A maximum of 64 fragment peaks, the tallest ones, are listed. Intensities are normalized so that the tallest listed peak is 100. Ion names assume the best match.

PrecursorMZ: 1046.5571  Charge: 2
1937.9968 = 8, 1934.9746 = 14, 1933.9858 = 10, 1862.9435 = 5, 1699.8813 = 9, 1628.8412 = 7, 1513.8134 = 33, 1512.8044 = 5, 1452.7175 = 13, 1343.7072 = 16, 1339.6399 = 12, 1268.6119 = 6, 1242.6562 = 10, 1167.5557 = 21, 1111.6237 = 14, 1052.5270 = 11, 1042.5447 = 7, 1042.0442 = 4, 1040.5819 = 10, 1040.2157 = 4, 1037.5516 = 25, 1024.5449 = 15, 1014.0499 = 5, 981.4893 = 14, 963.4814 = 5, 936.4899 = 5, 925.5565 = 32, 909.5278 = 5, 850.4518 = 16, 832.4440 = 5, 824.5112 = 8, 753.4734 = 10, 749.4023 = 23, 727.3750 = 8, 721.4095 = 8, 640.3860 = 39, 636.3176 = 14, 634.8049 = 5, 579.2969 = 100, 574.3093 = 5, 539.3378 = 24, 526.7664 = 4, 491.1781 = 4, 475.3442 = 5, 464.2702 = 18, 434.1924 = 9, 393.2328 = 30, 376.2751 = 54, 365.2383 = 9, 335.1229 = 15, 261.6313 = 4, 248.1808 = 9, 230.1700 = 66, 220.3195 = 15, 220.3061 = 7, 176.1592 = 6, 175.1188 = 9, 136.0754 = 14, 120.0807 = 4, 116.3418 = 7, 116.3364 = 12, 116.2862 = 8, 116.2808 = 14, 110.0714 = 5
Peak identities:
ion	m/z
y1 +K(tmt)	376.28
y2 +Y	539.34
y3 +T	640.39
y4 +I	753.47
y5 +A	824.51
y6 +T	925.56
y7 +D	1040.58
y8 +A	1111.62
y9 +M	1242.66
y10 +T	1343.71
y12 +GL	1513.81
y13 +D	1628.84
y14 +A	1699.88
b1 +(tmt)-Y	393.23
b2 +A	464.27
b3 +D	579.30
b4 +G	636.32
b5 +L	749.40
b6 +T	850.45
b7 +M	981.49
b8 +A	1052.53
b9 +D	1167.56
b10 +T	1268.61
b11 +A	1339.64
b12 +I	1452.72
b6-H2O	832.44
b7-H2O	963.48
a1	365.24
a5	721.41
p-H2O^2	1037.55
Imm-Y	136.08
tag ion	230.17
Leading candidate: (tmt)-YADGLTMADTAITYK(tmt) [99%]
Theoretical neutral mass: 2091.0964 Da
Error: +1.6 ppm
Cleavages seen: 14 of 14
From protein: Glutamine synthetase (DQK91_03950, A0A6P1ZJN8)
Protein positions: 202-216
Protein's organism: Oceanidesulfovibrio marinus
Precursor neutral mass: 2091.100 Da
Order not fixed by the main ion series: none

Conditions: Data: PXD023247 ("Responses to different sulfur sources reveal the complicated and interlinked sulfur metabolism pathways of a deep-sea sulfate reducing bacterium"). The sample analysed here came from Oceanidesulfovibrio marinus. The protein sample was treated with trypsin for digestion. Instrument used: Q Exactive Plus. Fragmentation used: HCD.